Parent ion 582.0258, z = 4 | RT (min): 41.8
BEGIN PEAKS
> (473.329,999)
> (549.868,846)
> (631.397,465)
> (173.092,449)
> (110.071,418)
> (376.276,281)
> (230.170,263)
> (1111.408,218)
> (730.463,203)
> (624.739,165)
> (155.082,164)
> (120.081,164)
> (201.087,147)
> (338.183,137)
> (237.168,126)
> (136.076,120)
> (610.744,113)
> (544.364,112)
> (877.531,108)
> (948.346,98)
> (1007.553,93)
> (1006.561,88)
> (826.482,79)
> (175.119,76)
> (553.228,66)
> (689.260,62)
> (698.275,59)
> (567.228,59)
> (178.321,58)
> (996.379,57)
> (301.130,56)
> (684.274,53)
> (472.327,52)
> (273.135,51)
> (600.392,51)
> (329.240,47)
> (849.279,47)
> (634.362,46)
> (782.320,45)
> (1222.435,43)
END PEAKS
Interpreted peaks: immonium H 110.071 | immonium F 120.081 | immonium Y 136.076 | a2 173.092 | b2 201.087 | tag ion 230.170 | y2++ 237.168 | internal YH-CO 273.135 | internal YH 301.130 | y1 376.276 | y2 473.329 | y3 544.364 | y4 631.397 | y5 730.463 | y6 877.531
Proposed peptide: AEDSGEYHC(cam)VYHFVSAPK(tmt)
Estimated probability: 90%
Elemental formula: C101[13C]4H150N25[15N]O32S
Monoisotopic mass: 2324.0735 Da
Mass error: +0.3 ppm
Explained intensity: 58%
Protein match: Neuroplastin (NPTN, Q9Y639)
Observed mass: 2324.074 Da
Order not fixed by the main ion series: A1-E2, D3-H12

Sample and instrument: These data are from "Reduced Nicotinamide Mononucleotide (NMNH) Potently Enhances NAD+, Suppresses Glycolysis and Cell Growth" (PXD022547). Sample organism: Homo sapiens. The sample: material: cultured cells. The enzyme used for digestion was trypsin. How were the spectra acquired? On Orbitrap Fusion Lumos, using HCD.